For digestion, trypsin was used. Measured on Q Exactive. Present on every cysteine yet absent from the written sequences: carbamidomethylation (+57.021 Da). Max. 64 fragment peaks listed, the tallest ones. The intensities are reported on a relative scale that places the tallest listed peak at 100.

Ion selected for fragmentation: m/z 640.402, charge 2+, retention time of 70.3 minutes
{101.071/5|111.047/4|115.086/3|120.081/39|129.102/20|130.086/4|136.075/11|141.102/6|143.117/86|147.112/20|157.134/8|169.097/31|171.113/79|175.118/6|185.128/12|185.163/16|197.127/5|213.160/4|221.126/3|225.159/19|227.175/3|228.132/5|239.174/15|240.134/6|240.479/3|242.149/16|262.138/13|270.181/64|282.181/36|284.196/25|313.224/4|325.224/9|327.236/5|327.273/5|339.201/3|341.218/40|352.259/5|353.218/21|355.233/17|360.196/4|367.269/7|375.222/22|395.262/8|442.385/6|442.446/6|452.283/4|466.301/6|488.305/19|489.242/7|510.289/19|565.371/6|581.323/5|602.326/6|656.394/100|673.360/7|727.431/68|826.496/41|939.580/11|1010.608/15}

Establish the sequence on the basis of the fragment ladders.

Precursor m/z 640.402 at 2+ works out to 1278.789 Da neutral mass.

y-ion ladder, read starting at the C-terminus, from H2O plus a proton (19.018):
y1 147.112: +128.094 = K
y2 262.138: +115.026 = D
y3 375.222: +113.084 = L/I
y4 488.305: +113.083 = L/I
y6 656.394: +168.089 = a gap that may be A + P (this step gives no order)
y7 727.431: +71.037 = A
y8 826.496: +99.065 = V
y9 939.580: +113.084 = L/I
y10 1010.608: +71.028 = A
The gap from the last y ion to the whole peptide (MH+) is 269.19, which corresponds to a gap that may be L/I + R (this step gives no order)

The b series is read from the N-terminus and starts from a proton (1.007):
b2 171.113: +170.106 = a gap that may be A + V, or G + L/I (this step gives no order)
b3 270.181: +99.068 = V
b4 341.218: +71.037 = A

Partial sequence: [170.106 Da]VALVA[168.089 Da]LLDK. Leu and Ile weigh the same, so both are written L.

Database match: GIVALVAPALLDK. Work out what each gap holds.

GI accounts for the 170.106 gap (calc. 170.106).
PA accounts for the 168.089 gap (calc. 168.090).
Total: 1278.791 Da calculated, 1278.789 Da from the precursor.

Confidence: confident
Interpreted peaks: 129.10 is y1-H2O, 130.09 is y1-NH3, 141.10 is int(AP-CO), 143.12 is a2, 147.11 is y1, 157.13 is int(AL-CO), 169.10 is int(AP), 171.11 is b2, 185.13 is int(AL), 185.16 is int(IV-CO), 213.16 is int(IV), 227.18 is int(LL), 240.13 is int(APA), 262.14 is y2, 270.18 is b3, 282.18 is int(PAL), 284.20 is int(IVA), 313.22 is a4, 339.20 is int(VAPA), 341.22 is b4, 353.22 is int(APAL), 355.23 is int(ALVA), 375.22 is y3, 395.26 is int(PALL), 488.31 is y4, 510.29 is int(PALLD), 656.39 is y6, 727.43 is y7, 826.50 is y8, 939.58 is y9, 1010.61 is y10